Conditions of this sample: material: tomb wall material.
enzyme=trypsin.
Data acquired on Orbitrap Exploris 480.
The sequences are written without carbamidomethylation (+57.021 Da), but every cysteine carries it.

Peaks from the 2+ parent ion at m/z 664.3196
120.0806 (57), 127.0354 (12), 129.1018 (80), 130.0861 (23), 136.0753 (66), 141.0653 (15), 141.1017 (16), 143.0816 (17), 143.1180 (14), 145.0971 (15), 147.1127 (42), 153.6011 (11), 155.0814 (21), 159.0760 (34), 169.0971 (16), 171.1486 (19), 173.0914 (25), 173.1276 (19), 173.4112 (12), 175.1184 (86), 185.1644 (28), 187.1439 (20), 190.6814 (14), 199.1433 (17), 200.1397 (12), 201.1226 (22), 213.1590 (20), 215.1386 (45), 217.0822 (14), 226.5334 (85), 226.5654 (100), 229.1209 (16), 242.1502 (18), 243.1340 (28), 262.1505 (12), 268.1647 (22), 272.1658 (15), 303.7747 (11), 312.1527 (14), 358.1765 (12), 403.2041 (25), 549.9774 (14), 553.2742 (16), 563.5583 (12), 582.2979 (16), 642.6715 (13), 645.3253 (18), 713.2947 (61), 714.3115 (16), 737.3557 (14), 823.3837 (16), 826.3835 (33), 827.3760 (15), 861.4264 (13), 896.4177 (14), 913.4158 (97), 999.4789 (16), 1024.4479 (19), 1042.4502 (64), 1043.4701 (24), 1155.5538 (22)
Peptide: ATLESICYQSR (0.99)
Modified residues: only the fixed ones
Formula: C55H90N16O20S
Monoisotopic mass: 1326.6238 Da
Share of listed intensity explained: 34%
Bonds covered: 8 of 10
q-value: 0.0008
Precursor neutral mass: 1326.625 Da
Fragment annotation:
120.0806 57 ?
127.0354 12 ?
129.1018 80 ?
130.0861 23 ?
136.0753 66 Y immonium
141.0653 15 ?
141.1017 16 ?
143.0816 17 ?
143.1180 14 ?
145.0971 15 a2
147.1127 42 ?
153.6011 11 ?
155.0814 21 b2-H2O
159.0760 34 ?
169.0971 16 ?
171.1486 19 ?
173.0914 25 b2
173.1276 19 ?
173.4112 12 ?
175.1184 86 y1
185.1644 28 ?
187.1439 20 ?
190.6814 14 ?
199.1433 17 ?
200.1397 12 ?
201.1226 22 ?
213.1590 20 ?
215.1386 45 ?
217.0822 14 ?
226.5334 85 ?
226.5654 100 ?
229.1209 16 ?
242.1502 18 ?
243.1340 28 ?
262.1505 12 y2
268.1647 22 b3-H2O
272.1658 15 ?
303.7747 11 ?
312.1527 14 ?
358.1765 12 ?
403.2041 25 ?
549.9774 14 ?
553.2742 16 y4
563.5583 12 ?
582.2979 16 ?
642.6715 13 ?
645.3253 18 ?
713.2947 61 y5
714.3115 16 ?
737.3557 14 ?
823.3837 16 ?
826.3835 33 y6
827.3760 15 ?
861.4264 13 ?
896.4177 14 ?
913.4158 97 y7
999.4789 16 ?
1024.4479 19 y8-H2O
1042.4502 64 y8
1043.4701 24 ?
1155.5538 22 y9